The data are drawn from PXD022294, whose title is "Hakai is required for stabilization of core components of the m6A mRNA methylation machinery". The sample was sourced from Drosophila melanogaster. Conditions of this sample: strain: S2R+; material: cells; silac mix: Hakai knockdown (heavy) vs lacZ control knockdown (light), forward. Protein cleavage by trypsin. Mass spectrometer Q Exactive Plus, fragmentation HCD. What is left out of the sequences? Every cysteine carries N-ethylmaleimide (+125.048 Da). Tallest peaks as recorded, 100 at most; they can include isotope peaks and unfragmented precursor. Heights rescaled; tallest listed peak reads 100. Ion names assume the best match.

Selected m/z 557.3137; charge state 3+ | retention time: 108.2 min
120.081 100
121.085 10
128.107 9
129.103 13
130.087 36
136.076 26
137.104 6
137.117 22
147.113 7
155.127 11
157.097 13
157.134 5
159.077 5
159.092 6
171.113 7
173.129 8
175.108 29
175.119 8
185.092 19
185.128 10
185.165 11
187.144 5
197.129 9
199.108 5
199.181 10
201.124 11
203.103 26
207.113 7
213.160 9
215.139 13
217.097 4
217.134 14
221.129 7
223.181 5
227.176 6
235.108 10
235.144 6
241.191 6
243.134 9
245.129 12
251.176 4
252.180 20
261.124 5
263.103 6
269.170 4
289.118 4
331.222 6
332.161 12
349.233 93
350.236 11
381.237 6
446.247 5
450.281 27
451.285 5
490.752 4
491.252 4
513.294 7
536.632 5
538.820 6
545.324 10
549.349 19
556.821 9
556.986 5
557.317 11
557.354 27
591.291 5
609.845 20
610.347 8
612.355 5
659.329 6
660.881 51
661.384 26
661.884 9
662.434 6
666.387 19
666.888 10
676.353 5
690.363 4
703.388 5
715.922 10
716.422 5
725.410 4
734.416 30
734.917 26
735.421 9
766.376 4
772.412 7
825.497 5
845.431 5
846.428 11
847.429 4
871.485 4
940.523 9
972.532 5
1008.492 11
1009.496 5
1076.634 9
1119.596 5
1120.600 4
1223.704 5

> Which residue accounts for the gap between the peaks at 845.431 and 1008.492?
The gap equals 163.061 and corresponds to tyrosine (Y), which has a residue mass of 163.063.

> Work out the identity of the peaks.
| m/z | ion |
|---|---|
| 155.13 | y1 +K(+8) |
| 252.18 | y2 +P |
| 349.23 | y3 +P |
| 175.12 | y3 2+ |
| 450.28 | y4 +T |
| 549.35 | y5 +V |
| 662.43 | y6 +I |
| 825.50 | y7 +Y |
| 940.52 | y8 +D |
| 1076.63 | y9 +K(+8) |
| 538.82 | y9 2+ |
| 1223.70 | y10 +F |
| 612.36 | y10 2+ |
| 660.88 | y11 2+ +P |
| 734.42 | y12 2+ +F |
| 203.10 | b2 +TT |
| 845.43 | b7 |
| 1008.49 | b8 +Y |
| 137.12 | y1-H2O |
| 331.22 | y3-H2O |
| 217.13 | y4-NH3 2+ |
| 725.41 | y12-H2O 2+ |
| 185.09 | b2-H2O |
| 332.16 | b3-H2O |
| 175.11 | a2 |
| 171.11 | internal TP-CO |
| 173.13 | internal VT-CO |
| 185.17 | internal IV-CO |
| 199.11 | internal TP |
| 201.12 | internal VT |
| 213.16 | internal IV |
| 245.13 | internal FP |
| 381.24 | internal PFK(+8) |
| 491.25 | internal DYIV |
| 659.33 | internal PFK(+8)DY |
| 772.41 | internal PFK(+8)DYI |
| 120.08 | F immonium |
| 136.08 | Y immonium |
| 121.09 | F immonium M+1 |
| 350.24 | y3 M+1 |
| 451.29 | y4 M+1 |
| 661.38 | y11 2+ M+1 |
| 661.88 | y11 2+ M+2 |
| 734.92 | y12 2+ M+1 |
| 735.42 | y12 2+ M+2 |
| 1009.50 | b8 M+1 |

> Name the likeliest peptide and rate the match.
TTFPFK(+8)DYIVTPPK(+8)
Chance of being right: 0.99

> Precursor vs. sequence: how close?
The theoretical value, m/z 557.3105, yields a relative error of +5.7 ppm.

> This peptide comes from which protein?
Adipocyte plasma membrane-associated protein Hemomucin (Hmu, Q9VB46), residues 31 to 44.